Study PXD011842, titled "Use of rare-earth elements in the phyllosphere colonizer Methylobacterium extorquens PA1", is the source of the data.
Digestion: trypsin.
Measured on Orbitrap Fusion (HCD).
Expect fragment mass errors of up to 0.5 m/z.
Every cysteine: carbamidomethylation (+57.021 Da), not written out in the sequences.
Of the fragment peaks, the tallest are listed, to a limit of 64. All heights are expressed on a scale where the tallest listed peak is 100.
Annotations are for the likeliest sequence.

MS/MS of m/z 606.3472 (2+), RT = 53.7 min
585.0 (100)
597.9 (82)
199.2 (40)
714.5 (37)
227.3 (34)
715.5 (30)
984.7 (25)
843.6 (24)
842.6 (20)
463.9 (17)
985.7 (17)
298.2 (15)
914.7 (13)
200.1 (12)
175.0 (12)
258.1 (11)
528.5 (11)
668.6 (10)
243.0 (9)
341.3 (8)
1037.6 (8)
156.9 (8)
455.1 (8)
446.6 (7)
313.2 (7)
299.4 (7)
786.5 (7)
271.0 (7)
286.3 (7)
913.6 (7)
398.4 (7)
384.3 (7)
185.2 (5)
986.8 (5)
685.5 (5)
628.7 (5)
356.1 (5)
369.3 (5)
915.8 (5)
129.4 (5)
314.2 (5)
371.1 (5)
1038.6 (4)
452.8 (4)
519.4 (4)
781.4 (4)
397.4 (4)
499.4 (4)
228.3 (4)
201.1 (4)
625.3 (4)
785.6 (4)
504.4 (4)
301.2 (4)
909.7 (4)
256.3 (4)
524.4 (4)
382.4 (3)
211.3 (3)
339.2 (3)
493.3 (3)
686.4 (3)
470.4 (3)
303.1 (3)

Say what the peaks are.
y1 175.0
a2 258.1
y2-H2O 313.2
y8^2 463.9
y9^2 528.5
y7-NH3 781.4

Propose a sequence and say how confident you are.
(carb)-IEQIGSPIRR
Confidence: probable
Other contenders: none found